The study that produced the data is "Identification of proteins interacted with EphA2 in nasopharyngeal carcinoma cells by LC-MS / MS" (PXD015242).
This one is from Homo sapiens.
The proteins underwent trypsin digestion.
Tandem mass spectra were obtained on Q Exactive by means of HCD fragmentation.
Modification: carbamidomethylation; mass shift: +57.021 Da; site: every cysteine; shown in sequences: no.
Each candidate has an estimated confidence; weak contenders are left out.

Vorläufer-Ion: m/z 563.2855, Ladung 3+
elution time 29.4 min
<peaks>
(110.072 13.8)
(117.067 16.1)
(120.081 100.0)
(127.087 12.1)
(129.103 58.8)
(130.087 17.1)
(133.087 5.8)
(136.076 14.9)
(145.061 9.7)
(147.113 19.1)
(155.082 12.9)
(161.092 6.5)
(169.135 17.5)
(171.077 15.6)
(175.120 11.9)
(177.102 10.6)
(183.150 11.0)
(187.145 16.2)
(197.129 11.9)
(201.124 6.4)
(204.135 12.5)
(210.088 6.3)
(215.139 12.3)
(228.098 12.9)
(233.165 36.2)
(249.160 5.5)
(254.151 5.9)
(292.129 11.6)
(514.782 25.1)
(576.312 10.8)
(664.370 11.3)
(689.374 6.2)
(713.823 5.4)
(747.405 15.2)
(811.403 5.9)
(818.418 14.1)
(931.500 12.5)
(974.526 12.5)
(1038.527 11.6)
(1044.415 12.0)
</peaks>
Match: GSTSGFLNIM(+15.99)M(+15.99)ELKK (confidence 0.90)
Modifications: oxidation on M10 and oxidation on M11 | Calculated mass: 1686.8321 Da | Bonds covered: 6 of 14 | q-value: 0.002 | Order not shown by the fragments: G1-S2, T3-F6, N8-I9, M11-K14
Peaks accounted for: 120.081 is imm. F, 129.103 is y1-H2O, 147.113 is y1, 130.087 is y1-NH3, 117.067 is a2, 747.405 is y6-CH4SO, 228.098 is b3-H2O, 292.129 is internal-SGF, 1038.527 is y8, 664.370 is y5, 576.312 is y9^2, 145.061 is b2, 811.403 is y6